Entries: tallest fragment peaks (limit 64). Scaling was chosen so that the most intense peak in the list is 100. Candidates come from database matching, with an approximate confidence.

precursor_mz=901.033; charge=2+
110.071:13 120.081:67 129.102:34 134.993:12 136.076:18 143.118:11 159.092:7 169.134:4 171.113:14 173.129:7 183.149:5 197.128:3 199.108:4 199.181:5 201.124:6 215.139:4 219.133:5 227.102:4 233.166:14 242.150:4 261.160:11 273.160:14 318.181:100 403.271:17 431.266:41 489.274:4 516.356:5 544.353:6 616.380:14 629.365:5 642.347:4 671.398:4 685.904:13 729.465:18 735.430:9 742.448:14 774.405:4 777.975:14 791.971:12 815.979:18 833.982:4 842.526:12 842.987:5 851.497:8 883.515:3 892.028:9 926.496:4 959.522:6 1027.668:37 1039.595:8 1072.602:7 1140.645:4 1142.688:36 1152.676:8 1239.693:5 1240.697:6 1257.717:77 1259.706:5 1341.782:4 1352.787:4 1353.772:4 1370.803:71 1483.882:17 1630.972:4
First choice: GLFIIDDKGILRQITV
Match confidence: 99%
Calculated monoisotopic mass: 1800.0509 Da | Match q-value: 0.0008 | From protein: Peroxiredoxin-1 (PRDX1, Q06830) | Position in protein: 129-144 | Order taken from the database: G1-L2, K8-G9, T15-V16
Matched peaks:
120.08	imm F
143.12	a2
171.11	b2
197.13	int. IT-H2O
201.12	y2-H2O
215.14	int. IT
219.13	y2
233.17	int. LF-CO
242.15	int. QI
261.16	int. LF
318.18	b3
403.27	a4
431.27	b4
489.27	int. FIID
516.36	a5
544.35	b5
616.38	y5
629.37	y11^2
671.40	b12^2
685.90	y12^2
729.47	y6
735.43	b13^2
742.45	y13^2
774.41	b7
791.97	b14^2
815.98	y14^2
833.98	b15-NH3^2
892.03	precursor-H2O^2
959.52	b9
1027.67	y9
1072.60	b10
1142.69	y10
1239.69	y11-H2O
1240.70	y11-NH3
1257.72	y11
1341.78	b12
1352.79	y12-H2O
1353.77	y12-NH3
1370.80	y12
1483.88	y13
1630.97	y14

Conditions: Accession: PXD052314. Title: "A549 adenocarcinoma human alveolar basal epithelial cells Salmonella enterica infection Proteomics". Organisms in this study: Escherichia coli and Homo sapiens. Sample conditions: strain: A549; material: cells. Prep note: protease digestion skipped. Mass spectrometer: Orbitrap Exploris 480. Fragmentation method: HCD.